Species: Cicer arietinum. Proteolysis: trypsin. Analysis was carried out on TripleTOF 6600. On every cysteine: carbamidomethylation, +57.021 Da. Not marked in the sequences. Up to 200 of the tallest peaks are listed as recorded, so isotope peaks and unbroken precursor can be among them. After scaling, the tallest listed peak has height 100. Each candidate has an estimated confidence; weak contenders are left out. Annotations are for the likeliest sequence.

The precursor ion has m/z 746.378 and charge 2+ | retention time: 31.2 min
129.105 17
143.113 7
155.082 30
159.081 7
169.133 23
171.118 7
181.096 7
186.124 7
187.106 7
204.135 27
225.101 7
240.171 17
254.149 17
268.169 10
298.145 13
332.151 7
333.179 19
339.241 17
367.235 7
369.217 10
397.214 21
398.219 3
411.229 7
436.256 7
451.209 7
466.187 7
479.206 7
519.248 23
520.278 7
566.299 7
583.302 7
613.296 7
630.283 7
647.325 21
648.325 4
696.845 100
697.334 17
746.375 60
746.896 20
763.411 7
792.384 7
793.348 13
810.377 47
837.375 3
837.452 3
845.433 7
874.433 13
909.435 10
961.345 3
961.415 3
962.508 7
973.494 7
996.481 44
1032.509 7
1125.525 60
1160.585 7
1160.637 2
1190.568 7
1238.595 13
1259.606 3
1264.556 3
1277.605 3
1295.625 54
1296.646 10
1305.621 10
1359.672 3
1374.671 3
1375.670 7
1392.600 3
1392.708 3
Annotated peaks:
ion	m/z
y2 +GK	204.14
y3 +E	333.18
y4 +W	519.25
y5 +Q	647.33
y6 +Y	810.38
y7 +V	909.44
y8 +S	996.48
y9 +E	1125.53
y10 +I	1238.60
y11 +G	1295.63
y12^2 +P	696.85
b3 +VPG	254.15
b4 +I	367.24
b6 +ES	583.30
b8 +VY	845.43
b9 +Q	973.49
y2-H2O	186.12
y2-NH3	187.11
y5-NH3	630.28
y6-NH3	793.35
y11-H2O	1277.61
y12-H2O	1374.67
y12-NH3	1375.67
a2	169.13
a4	339.24
prec^2	746.38
int. PG	155.08
y5 13C	648.33
Ranking:
* VPGIESVYQWEGK - 0.99
Calculated monoisotopic mass: 1490.7405 Da; Share of listed intensity explained: 66%; From protein: Protein CutA, chloroplastic isoform X1 (LOC101504708, A0A1S2Y9S1); Position in protein: 133-145; Residues the ladder does not order: G12-K13